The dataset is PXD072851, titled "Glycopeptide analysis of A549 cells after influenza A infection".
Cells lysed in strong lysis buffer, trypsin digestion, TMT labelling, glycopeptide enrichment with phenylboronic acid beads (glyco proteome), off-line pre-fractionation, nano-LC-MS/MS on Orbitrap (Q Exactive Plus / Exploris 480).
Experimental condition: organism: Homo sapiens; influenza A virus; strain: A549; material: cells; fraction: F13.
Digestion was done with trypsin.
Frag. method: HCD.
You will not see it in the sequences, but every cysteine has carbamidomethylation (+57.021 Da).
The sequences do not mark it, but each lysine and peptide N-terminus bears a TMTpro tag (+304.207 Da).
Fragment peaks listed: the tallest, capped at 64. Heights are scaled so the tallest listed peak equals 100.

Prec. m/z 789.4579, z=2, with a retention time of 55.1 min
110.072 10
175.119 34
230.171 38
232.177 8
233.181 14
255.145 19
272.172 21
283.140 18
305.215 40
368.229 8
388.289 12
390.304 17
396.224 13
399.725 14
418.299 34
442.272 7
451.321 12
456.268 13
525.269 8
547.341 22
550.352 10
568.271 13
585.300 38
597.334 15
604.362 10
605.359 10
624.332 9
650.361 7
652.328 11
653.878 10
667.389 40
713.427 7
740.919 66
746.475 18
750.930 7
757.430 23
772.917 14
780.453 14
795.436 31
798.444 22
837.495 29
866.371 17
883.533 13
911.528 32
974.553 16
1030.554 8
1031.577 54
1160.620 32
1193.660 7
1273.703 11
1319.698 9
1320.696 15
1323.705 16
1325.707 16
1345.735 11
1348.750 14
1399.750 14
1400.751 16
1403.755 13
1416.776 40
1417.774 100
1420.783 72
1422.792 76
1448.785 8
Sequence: LEGHGLPANLPR, very high, 99%
Formula: C64[13C]7H117N19[15N]2O19; Calculated monoisotopic mass: 1576.9010 Da; Precursor mass error: +0.1 ppm; Matched intensity: 40%; Protein match: EH domain-containing protein 2 (EHD2, Q9NZN4); Neutral mass: 1576.901 Da
Explained peaks: 110.072 [immonium H]; 175.119 [y1+]; 255.145 [y2-NH3+]; 272.172 [y2+]; 283.140 [internal-PAN]; 305.215 [cleaved tag]; 368.229 [y3-NH3+]; 390.304 [a1+]; 396.224 [internal-LPAN]; 418.299 [b1+]; 456.268 [b6++]; 547.341 [b2+]; 597.334 [b9++]; 604.362 [b3+]; 650.361 [y6-NH3+]; 653.878 [b10++]; 667.389 [y6+]; 780.453 [prec-H2O++]; 798.444 [b5+]; 837.495 [y8+]; 883.533 [a6+]; 911.528 [b6+]; 974.553 [y9+]; 1031.577 [y10+]; 1160.620 [y11+]; 1193.660 [b9+]